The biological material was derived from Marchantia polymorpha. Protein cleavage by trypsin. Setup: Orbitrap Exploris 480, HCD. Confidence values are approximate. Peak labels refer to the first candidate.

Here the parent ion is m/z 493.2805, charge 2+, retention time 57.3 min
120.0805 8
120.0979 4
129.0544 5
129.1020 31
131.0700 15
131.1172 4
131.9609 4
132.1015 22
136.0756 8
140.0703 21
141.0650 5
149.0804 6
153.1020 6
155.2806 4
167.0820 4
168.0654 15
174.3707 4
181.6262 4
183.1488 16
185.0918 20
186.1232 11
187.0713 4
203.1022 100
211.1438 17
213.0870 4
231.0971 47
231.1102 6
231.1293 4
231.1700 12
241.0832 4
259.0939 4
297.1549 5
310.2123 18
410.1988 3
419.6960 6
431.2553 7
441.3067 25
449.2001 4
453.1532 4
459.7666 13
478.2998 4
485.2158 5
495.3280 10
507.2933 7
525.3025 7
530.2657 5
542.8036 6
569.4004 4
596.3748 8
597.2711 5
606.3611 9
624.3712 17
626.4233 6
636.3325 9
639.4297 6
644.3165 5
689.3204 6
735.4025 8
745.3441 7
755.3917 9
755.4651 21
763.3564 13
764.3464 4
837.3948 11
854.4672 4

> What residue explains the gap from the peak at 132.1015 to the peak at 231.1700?
Taking the difference yields 99.0685, in agreement with valine (V), residue mass 99.0684.

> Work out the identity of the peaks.
y1 132.1015, a2 203.1022, b2-H2O 213.0870, b2 231.0971, y2 231.1700, internal PLV 310.2123, y4 441.3067, y5 569.4004, y6 626.4233, b7 755.3917, y7 755.4651, b8 854.4672

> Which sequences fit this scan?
{"TEEGKPLVL": "99%"}

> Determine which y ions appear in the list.
y1, y2, y4, y5, y6 and y7.